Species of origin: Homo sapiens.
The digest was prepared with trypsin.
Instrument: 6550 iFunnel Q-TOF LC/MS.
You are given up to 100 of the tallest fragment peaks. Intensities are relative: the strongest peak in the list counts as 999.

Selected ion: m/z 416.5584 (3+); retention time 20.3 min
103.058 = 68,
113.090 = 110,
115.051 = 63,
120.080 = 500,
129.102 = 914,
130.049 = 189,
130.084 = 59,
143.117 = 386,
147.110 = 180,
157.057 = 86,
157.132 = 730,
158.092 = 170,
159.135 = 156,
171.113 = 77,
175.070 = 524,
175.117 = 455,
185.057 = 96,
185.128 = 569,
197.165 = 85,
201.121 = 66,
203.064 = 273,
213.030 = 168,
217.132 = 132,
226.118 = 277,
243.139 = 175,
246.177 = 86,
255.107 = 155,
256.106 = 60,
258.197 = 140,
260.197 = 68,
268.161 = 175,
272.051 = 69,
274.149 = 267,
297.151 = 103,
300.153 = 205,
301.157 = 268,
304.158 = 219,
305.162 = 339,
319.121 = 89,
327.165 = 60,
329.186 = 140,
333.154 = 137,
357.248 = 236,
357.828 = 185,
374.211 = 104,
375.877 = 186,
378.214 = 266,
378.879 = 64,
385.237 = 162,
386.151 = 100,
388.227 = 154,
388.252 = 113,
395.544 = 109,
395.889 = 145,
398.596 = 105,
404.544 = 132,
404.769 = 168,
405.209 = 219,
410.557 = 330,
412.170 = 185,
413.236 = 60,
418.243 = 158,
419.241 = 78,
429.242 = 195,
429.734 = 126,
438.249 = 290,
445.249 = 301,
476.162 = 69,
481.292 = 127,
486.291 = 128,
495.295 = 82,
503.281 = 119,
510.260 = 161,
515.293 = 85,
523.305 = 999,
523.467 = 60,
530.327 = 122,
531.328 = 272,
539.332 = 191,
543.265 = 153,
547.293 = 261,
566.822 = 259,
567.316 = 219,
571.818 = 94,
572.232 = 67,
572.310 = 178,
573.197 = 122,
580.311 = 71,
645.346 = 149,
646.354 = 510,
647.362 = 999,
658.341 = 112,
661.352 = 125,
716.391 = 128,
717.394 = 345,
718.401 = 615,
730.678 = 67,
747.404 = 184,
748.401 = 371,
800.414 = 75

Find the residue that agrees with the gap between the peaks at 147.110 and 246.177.
Gap of 99.067 observed, consistent with residue mass 99.068 for valine (V).

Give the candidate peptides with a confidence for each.
1. DSGLKPFEQVK [99%]

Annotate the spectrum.
120.080 -> F immonium | 129.102 -> y1-H2O | 130.084 -> y1-NH3 | 147.110 -> y1 | 175.070 -> a2 | 185.057 -> b2-H2O | 203.064 -> b2 | 243.139 -> y4-H2O 2+ | 246.177 -> y2 | 374.211 -> y6 2+ | 378.214 -> y10 3+ | 410.557 -> precursor-H2O 3+ | 429.242 -> y7-H2O 2+ | 429.734 -> y7-NH3 2+ | 438.249 -> y7 2+ | 503.281 -> y4 | 523.305 -> y9 2+ | 566.822 -> y10 2+ | 580.311 -> b6-H2O | 747.404 -> y6
Looks chimeric with: LADLIER (2+), giving 175.117 -> y1 | 185.128 -> b2 | 300.153 -> b3 | 304.158 -> y2 | 413.236 -> b4 | 530.327 -> y4 | 716.391 -> y6